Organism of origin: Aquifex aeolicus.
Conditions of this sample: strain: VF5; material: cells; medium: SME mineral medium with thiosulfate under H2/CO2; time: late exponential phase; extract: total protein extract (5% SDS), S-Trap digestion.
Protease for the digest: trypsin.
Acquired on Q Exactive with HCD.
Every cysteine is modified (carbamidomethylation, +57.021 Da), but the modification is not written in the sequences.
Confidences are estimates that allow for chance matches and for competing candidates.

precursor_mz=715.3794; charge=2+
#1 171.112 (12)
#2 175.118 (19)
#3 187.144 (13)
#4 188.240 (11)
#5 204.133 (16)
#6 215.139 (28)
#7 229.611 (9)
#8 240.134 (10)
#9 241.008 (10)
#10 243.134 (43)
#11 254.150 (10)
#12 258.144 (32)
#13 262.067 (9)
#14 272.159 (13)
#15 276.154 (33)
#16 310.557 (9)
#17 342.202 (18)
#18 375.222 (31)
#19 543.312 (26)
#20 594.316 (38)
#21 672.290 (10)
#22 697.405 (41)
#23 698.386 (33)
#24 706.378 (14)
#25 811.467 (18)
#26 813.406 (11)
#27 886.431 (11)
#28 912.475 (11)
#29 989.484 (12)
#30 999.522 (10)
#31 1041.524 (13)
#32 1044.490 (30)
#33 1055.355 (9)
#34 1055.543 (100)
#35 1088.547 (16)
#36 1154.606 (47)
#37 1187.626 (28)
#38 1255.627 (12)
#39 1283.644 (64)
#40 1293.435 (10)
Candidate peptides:
1) IEVVVRDEDVEK	0.99
Calculated monoisotopic mass: 1428.7460 Da | Precursor mass error: -1.2 ppm | Backbone bonds with an ion: 7 of 11 | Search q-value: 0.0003 | Organism: Aquifex aeolicus | Precursor neutral mass: 1428.744 Da | Stretches of unproven order: I1-E2, V5-D7, E8-D9
Annotation: 1055.543 b9; 1283.644 b11; 1154.606 b10; 243.134 b2; 594.316 y10(2+); 276.154 y2; 258.144 y2-H2O; 375.222 y3; 215.139 a2; 1187.626 y10; 811.467 b7; 342.202 b3; 1088.547 y9; 706.378 p-H2O(2+); 989.484 y8